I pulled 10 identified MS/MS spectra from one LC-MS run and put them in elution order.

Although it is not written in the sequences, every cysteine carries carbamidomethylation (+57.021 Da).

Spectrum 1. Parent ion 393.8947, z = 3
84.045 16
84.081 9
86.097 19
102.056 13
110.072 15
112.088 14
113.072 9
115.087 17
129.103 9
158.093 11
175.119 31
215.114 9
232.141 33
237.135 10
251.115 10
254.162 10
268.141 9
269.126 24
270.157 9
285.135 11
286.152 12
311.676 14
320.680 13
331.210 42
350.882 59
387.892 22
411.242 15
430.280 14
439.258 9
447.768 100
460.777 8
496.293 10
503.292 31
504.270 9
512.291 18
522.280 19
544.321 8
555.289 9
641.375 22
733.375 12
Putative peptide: ERPRPNVVGR
Match confidence: 99%
Labelled peaks:
y1+ 175.119
y2+ 232.141
y3+ 331.210
y4+ 430.280
y5+ 544.321
y6+ 641.375
y8++ 447.768
y9+++ 350.882
b2+ 286.152
b4++ 270.157
y1-NH3+ 158.093
y2-NH3+ 215.114
y8-NH3++ 439.258
b2-H2O+ 268.141
b2-NH3+ 269.126
b4-NH3+ 522.280
b6-NH3+ 733.375
a1+ 102.056
precursor-H2O+++ 387.892
int(RP) 254.162
imm E-H2O 84.045
imm R-NH3 112.088

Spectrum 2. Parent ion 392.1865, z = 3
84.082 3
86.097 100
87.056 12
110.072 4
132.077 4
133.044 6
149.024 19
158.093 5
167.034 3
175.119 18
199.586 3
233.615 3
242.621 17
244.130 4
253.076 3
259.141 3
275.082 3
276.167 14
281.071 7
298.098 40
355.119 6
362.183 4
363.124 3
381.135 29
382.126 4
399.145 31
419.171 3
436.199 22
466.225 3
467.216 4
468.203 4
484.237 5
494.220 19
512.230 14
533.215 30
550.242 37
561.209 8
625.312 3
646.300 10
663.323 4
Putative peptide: CHTILNCTR
Match confidence: 99%
Labelled peaks:
y1+ 175.119
y2+ 276.167
y3+ 436.199
y4+ 550.242
y5+ 663.323
b2+ 298.098
b3+ 399.145
b4+ 512.230
b5+ 625.312
y1-NH3+ 158.093
y2-NH3+ 259.141
y3-NH3+ 419.171
y4-NH3+ 533.215
y5-NH3+ 646.300
b3-H2O+ 381.135
b4-H2O+ 494.220
a1+ 133.044
a4+ 484.237
int(NC) 275.082
imm L/I 86.097
imm N 87.056
imm H 110.072

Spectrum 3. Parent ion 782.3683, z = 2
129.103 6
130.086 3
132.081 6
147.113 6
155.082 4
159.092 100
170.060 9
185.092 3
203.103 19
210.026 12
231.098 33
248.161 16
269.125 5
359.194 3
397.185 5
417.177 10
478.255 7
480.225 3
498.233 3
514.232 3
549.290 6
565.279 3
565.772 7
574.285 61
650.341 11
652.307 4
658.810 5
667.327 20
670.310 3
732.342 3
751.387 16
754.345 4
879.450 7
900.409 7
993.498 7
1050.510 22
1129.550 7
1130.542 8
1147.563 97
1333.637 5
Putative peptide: TEWPGNQTTATETK
Match confidence: 99%
Labelled peaks:
y1+ 147.113
y2+ 248.161
y4+ 478.255
y5+ 549.290
y6+ 650.341
y7+ 751.387
y8+ 879.450
y9+ 993.498
y10+ 1050.510
y11+ 1147.563
y11++ 574.285
y12+ 1333.637
y12++ 667.327
b2+ 231.098
b3+ 417.177
b4+ 514.232
y1-H2O+ 129.103
y1-NH3+ 130.086
y3-H2O+ 359.194
y11-H2O+ 1129.550
y11-NH3+ 1130.542
y11-H2O++ 565.279
y11-NH3++ 565.772
y12-NH3++ 658.810
a2+ 203.103
int(PG) 155.082
int(PGN) 269.125
int(PGNQ) 397.185
int(PGNQT) 498.233
imm W 159.092

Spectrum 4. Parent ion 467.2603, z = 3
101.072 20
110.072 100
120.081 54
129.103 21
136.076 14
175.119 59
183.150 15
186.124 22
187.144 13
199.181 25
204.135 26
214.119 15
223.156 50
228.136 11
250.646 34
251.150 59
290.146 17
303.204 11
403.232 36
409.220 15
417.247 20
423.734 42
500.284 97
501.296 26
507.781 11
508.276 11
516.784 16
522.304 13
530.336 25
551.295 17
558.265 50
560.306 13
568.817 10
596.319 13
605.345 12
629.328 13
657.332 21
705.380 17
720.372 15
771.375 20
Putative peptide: TRQDGVNVINVGK
Match confidence: 99%
Labelled peaks:
y2+ 204.135
y3+ 303.204
y4+ 417.247
y5+ 530.336
y10++ 507.781
b5+ 558.265
b6+ 657.332
b7+ 771.375
y1-H2O+ 129.103
y2-H2O+ 186.124
imm Q 101.072

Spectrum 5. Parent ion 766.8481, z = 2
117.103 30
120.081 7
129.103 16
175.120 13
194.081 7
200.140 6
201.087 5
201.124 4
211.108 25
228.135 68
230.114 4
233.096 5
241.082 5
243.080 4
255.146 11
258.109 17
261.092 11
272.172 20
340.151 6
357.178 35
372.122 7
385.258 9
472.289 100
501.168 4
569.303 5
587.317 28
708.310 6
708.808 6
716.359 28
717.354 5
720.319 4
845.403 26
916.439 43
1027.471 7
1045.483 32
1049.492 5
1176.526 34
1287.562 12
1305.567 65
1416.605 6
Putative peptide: VQEMEAEEDSLPR
Match confidence: 99%
Labelled peaks:
y1+ 175.120
y2+ 272.172
y3+ 385.258
y4+ 472.289
y5+ 587.317
y6+ 716.359
y7+ 845.403
y8+ 916.439
y9+ 1045.483
y10+ 1176.526
y11+ 1305.567
b2+ 228.135
b3+ 357.178
y2-NH3+ 255.146
y5-H2O+ 569.303
y9-H2O+ 1027.471
y11-H2O+ 1287.562
y12-NH3+ 1416.605
y12-H2O++ 708.310
y12-NH3++ 708.808
b2-NH3+ 211.108
b3-NH3+ 340.151
a2+ 200.140
int(EA) 201.087
int(SL) 201.124
int(QE-CO) 230.114
int(EM-CO) 233.096
int(EM-H2O) 243.080
int(QE) 258.109
int(EM) 261.092

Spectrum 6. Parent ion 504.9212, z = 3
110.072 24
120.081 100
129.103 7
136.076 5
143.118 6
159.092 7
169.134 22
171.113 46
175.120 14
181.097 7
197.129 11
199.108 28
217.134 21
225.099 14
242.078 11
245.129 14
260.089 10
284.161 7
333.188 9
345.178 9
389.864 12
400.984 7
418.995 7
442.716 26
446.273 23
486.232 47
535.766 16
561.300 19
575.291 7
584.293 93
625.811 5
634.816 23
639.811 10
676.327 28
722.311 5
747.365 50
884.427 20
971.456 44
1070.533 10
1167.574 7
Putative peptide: FPTPVSHADDLTGR
Match confidence: 99%
Labelled peaks:
y1+ 175.120
y3+ 333.188
y4+ 446.273
y5+ 561.300
y6+ 676.327
y7+ 747.365
y8+ 884.427
y8++ 442.716
y9+ 971.456
y9++ 486.232
y10+ 1070.533
y10++ 535.766
y11+ 1167.574
y11++ 584.293
y11+++ 389.864
y12++ 634.816
b2+ 245.129
y11-H2O++ 575.291
y12-H2O++ 625.811
a2+ 217.134
int(PV-CO) 169.134
int(PT-CO) 171.113
int(PT-H2O) 181.097
int(PV) 197.129
int(PT) 199.108
int(SH) 225.099
int(PVS) 284.161
imm H 110.072
imm F 120.081

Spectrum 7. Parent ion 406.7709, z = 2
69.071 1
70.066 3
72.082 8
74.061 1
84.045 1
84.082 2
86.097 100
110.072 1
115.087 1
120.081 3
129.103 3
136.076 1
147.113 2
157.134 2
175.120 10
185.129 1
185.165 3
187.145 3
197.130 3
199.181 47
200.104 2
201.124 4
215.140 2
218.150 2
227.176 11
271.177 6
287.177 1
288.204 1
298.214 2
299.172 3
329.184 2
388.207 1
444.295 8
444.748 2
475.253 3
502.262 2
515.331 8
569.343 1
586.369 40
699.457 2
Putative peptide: LIAAGVIR
Match confidence: 99%
Labelled peaks:
y1+ 175.120
y2+ 288.204
y4+ 444.295
y5+ 515.331
y6+ 586.369
y7+ 699.457
b2+ 227.176
b3+ 298.214
y2-NH3+ 271.177
y6-NH3+ 569.343
a2+ 199.181
int(IA-CO) 157.134
int(IA) 185.129
int(AAG) 200.104
int(AAGV) 299.172
imm V 72.082
imm L/I 86.097

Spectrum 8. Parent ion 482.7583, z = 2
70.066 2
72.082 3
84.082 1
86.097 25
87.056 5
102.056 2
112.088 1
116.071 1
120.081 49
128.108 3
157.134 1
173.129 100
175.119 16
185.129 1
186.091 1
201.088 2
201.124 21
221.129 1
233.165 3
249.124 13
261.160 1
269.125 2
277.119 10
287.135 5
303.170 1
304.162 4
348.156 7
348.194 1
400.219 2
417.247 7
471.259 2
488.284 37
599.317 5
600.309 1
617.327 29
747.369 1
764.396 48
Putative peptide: SLFEAIER
Match confidence: 99%
Labelled peaks:
y1+ 175.119
y2+ 304.162
y3+ 417.247
y4+ 488.284
y5+ 617.327
y6+ 764.396
b2+ 201.124
b3+ 348.194
y2-NH3+ 287.135
y3-NH3+ 400.219
y4-NH3+ 471.259
y5-H2O+ 599.317
y6-NH3+ 747.369
a2+ 173.129
int(AI-CO) 157.134
int(AI) 185.129
int(EA) 201.088
int(LF-CO) 233.165
int(FE-CO) 249.124
int(LF) 261.160
int(FE) 277.119
int(FEA) 348.156
imm L/I 86.097
imm E 102.056
imm R-NH3 112.088
imm F 120.081

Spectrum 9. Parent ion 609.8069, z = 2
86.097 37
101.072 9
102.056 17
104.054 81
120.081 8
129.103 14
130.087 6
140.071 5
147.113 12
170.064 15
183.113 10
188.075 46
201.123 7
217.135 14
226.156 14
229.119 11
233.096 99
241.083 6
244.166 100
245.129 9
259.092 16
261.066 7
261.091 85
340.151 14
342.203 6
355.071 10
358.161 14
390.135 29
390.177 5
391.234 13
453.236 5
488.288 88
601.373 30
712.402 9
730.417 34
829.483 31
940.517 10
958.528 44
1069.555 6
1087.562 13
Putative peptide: MEEVELPFPK
Match confidence: 99%
Labelled peaks:
y1+ 147.113
y2+ 244.166
y3+ 391.234
y4+ 488.288
y5+ 601.373
y6+ 730.417
y7+ 829.483
y8+ 958.528
y9+ 1087.562
b2+ 261.091
b3+ 390.135
y1-H2O+ 129.103
y1-NH3+ 130.087
y2-H2O+ 226.156
y6-H2O+ 712.402
y8-H2O+ 940.517
y9-H2O+ 1069.555
a2+ 233.096
int(EV-CO) 201.123
int(PF-CO) 217.135
int(EV) 229.119
int(EE-H2O) 241.083
int(PF) 245.129
int(EE) 259.092
int(EEV-H2O) 340.151
int(VEL) 342.203
int(EEV) 358.161
imm L/I 86.097
imm E 102.056
imm M 104.054
imm F 120.081

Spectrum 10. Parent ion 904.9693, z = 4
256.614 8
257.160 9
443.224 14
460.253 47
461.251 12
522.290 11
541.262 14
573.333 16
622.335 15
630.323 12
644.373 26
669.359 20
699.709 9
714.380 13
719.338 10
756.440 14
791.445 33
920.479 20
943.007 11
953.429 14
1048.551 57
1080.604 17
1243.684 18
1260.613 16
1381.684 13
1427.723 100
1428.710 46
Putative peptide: SLISQLNPLNYMFPDLSQKPAPNQEFALPTSR
Match confidence: 90%
Labelled peaks:
y4+ 460.253
y5+ 573.333
y6+ 644.373
y7+ 791.445
y8+ 920.479
y9+ 1048.551
y11++ 630.323
y13+ 1427.723
y13++ 714.380
b7+ 756.440
b10+ 1080.604
b11+ 1243.684
y4-NH3+ 443.224
y22-NH3++ 1260.613
int(QK) 257.160
int(PDLSQ) 541.262
int(PDLSQK) 669.359

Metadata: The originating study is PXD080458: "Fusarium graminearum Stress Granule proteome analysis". In terms of species, the sample is from Fusarium graminearum. The sample: extract: stress granule-enriched fraction. Cleaved with trypsin. These spectra were measured on Q Exactive.